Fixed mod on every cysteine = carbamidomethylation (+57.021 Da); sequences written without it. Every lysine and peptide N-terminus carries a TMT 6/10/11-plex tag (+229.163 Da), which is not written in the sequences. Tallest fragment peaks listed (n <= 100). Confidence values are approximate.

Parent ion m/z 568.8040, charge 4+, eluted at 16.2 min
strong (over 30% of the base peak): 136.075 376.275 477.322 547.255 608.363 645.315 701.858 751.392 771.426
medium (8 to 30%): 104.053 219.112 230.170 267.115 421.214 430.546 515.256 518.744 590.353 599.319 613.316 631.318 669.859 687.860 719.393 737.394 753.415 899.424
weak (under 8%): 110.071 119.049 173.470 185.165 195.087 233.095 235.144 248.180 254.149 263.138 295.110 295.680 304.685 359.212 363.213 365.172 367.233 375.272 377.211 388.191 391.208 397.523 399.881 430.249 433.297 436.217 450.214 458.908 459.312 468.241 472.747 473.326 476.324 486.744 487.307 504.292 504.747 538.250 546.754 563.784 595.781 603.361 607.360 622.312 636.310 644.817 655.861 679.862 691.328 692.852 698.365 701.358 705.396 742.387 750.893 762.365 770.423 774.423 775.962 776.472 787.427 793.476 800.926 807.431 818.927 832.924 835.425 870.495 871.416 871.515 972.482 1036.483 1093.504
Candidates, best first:
* EAM[+15.9949]GGAHHGPVLVYMTK | 99%
Molecular formula: C95[13C]8H164N24[15N]2O27S2
Calculated mass: 2271.1910 Da
Mass error: -1.8 ppm
Intensity explained: 74%
Bond coverage: 14 of 16
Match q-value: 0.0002
Protein match: lytic cellulose monooxygenase (C4-dehydrogenating) (CTHT_0022130, G0S408)
Protein's organism: Chaetomium thermophilum
What each peak is: 104.05 -> imm M | 110.07 -> imm H | 136.08 -> imm Y | 195.09 -> internal-HG | 230.17 -> tag ion | 233.10 -> internal-MT | 235.14 -> internal-VY-CO | 254.15 -> internal-GPV | 263.14 -> internal-VY | 267.12 -> internal-YM-CO | 295.11 -> internal-YM | 295.68 -> y_3-H2O++ | 304.69 -> y_3++ | 359.21 -> b_1 | 365.17 -> b_9+++ | 367.23 -> internal-GPVL | 376.28 -> y_1 | 377.21 -> y_4-H2O++ | 391.21 -> internal-HGPV | 397.52 -> b_10+++ | 430.25 -> b_2 | 430.55 -> b_11+++ | 450.21 -> b_7++ | 459.31 -> y_2-H2O | 468.24 -> b_12+++ | 477.32 -> y_2 | 518.74 -> b_8++ | 538.25 -> b_9-H2O++ | 547.26 -> b_9++ | 590.35 -> y_8++ | 595.78 -> b_10++ | 608.36 -> y_3 | 636.31 -> b_11-H2O++ | 645.32 -> b_11++ | 691.33 -> b_5 | 692.85 -> b_12-H2O++ | 698.37 -> b_6-CH4SO | 701.86 -> b_12++ | 742.39 -> b_13-H2O++ | 751.39 -> b_13++ | 753.42 -> y_4-H2O | 762.37 -> b_6 | 771.43 -> y_4 | 832.92 -> b_14++ | 835.43 -> b_7-CH4SO | 870.50 -> y_5 | 899.42 -> b_7 | 972.48 -> b_8-CH4SO | 1036.48 -> b_8 | 1093.50 -> b_9

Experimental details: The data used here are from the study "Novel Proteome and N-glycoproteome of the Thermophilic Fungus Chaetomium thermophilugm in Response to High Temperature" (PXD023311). The sample was taken from Thermochaetoides thermophila. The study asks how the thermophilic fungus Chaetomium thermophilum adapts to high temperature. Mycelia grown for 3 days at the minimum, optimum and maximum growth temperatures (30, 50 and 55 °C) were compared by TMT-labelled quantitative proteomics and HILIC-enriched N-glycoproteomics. Conditions of this sample: strain: CGMCC 3.17990; material: mycelium; medium: CCM medium; time: 3 days growth; temperature: 30, 50 and 55 °C mixed in one TMT set; fraction: 14. The protein sample was treated with trypsin for digestion. The instrument in this experiment was Q Exactive Plus; ions were fragmented by HCD.